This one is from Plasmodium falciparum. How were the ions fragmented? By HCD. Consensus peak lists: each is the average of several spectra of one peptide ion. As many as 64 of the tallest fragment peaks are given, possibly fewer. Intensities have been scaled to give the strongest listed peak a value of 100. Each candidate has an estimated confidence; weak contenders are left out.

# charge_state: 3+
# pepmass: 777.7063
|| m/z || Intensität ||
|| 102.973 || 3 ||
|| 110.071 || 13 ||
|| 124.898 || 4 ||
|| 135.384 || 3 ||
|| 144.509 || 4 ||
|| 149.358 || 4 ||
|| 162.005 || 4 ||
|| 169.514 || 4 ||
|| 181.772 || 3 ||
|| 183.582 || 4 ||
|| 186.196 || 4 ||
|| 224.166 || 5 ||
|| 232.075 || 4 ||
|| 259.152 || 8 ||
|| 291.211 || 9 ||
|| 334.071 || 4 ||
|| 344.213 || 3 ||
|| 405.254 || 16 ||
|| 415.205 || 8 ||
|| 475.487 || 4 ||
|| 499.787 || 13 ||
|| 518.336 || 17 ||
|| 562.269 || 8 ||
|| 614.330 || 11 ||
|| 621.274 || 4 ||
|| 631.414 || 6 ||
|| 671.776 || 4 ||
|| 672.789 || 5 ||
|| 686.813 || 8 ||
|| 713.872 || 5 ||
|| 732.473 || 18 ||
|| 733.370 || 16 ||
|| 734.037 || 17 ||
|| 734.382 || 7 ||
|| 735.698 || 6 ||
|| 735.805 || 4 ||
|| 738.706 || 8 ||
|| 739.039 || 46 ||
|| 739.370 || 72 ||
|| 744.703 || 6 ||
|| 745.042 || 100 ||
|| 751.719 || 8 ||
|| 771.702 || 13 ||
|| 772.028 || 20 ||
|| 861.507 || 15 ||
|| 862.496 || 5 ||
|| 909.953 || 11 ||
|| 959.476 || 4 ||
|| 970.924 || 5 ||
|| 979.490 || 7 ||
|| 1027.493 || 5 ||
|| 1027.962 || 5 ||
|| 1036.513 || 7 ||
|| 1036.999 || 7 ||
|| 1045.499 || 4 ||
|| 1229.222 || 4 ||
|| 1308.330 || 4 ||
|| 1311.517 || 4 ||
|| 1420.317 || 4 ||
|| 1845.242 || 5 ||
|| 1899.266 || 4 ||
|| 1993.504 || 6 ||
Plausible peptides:
* (itraq4)-NSS(ph)FMNSLNNHETIINK(itraq4): 0.70
* (itraq4)-NS(ph)SFMNSLNNHETIINK(itraq4): 0.25
The site of the modification is ambiguous.
Fragment assignments (best match):
* 110.071 = imm(H)
* 259.152 = b1
* 291.211 = y1
* 405.254 = y2
* 415.205 = b3-H3PO4
* 499.787 = y7^2
* 518.336 = y3
* 562.269 = b4-H3PO4
* 631.414 = y4
* 686.813 = b11-H3PO4^2
* 713.872 = y11^2
* 732.473 = y5
* 735.805 = b11^2
* 745.042 = prec-H3PO4^3
* 771.702 = prec-H2O^3
* 772.028 = prec-NH3^3
* 861.507 = y6
* 862.496 = y6 isotope
* 909.953 = y14^2
* 1027.962 = y16-H2O^2
* 1036.999 = y16^2